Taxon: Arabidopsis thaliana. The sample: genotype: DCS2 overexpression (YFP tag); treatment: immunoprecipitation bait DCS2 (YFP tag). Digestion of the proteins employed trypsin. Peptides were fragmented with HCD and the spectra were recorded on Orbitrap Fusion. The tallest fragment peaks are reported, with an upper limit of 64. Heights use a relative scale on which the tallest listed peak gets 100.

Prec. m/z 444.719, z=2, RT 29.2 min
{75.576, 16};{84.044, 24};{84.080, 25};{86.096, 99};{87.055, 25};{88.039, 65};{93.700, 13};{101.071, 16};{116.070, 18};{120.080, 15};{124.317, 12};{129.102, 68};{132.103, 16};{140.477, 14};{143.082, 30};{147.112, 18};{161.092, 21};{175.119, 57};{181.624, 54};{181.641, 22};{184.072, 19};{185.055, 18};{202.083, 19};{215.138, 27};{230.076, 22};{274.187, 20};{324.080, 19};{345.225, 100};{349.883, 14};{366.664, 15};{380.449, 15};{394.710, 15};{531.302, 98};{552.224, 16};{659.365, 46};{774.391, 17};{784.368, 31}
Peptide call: NDQWAVR
Confidence: 99%
Alternative assignments: nothing close
Modified residues: none; Chemical formula: C38H57N13O12; Theoretical neutral mass: 887.4250 Da; Share of listed intensity explained: 45%; Backbone bonds with an ion: 6 of 6; Order not fixed by the main ion series: none
Assignments:
mz,ion
345.225,y3
531.302,y4
88.039,D immonium
175.119,y1
659.365,y5
87.055,a1
84.044,Q-17 immonium
230.076,b2
274.187,y2
202.083,a2
774.391,y6
101.071,Q immonium